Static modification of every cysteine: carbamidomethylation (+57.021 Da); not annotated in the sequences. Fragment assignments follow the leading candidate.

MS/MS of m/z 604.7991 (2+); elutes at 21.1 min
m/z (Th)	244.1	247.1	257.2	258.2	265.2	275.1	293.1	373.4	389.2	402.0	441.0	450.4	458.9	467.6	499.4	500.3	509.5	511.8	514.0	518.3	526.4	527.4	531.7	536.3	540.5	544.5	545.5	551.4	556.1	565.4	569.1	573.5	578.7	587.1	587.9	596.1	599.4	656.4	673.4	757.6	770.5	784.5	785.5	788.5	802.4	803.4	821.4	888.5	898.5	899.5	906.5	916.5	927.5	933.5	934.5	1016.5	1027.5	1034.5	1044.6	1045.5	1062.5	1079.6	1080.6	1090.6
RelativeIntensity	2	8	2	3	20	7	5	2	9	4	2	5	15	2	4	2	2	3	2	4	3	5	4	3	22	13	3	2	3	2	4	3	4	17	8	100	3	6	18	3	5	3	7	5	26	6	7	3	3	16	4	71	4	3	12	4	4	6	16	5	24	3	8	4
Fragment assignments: 257.2 is y2-H2O | 258.2 is y2-NH3 | 265.2 is a2 | 293.1 is b2 | 389.2 is b3-H2O | 458.9 is y7^2 or b7-H2O^2 | 518.3 is b4-H2O | 526.4 is y4-H2O | 527.4 is y4-NH3 | 536.3 is b4 | 540.5 is y8^2 | 544.5 is y4 | 545.5 is y4 M+1 | 596.1 is p-H2O^2 | 656.4 is y5-NH3 | 673.4 is y5 | 784.5 is y6-H2O | 785.5 is y6-NH3 | 802.4 is y6 | 821.4 is b6 | 898.5 is y7-H2O | 899.5 is y7-NH3 | 906.5 is a7 | 916.5 is y7 | 934.5 is b7 | 1034.5 is a8 | 1044.6 is b8-H2O | 1062.5 is b8 | 1079.6 is y8
Proposed sequence: EYNEERLQK
ID confidence: very strong
Mods: none
Matched intensity: 74%
Cleavages seen: 8 of 8

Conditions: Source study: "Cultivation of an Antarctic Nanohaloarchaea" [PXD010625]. Sample conditions: run type: fraction series; organism: Candidatus Nanohaloarchaeum antarcticus with Halorubrum lacusprofundi (enrichment co-culture); material: cells (whole cell protein extract); extract: SDS-PAGE gel slice, in-gel trypsin digest; fraction: gel slice below 52 kDa. Digest: trypsin. Instrument | Orbitrap Fusion Lumos. Fragment m/z values are accurate only to about 0.5.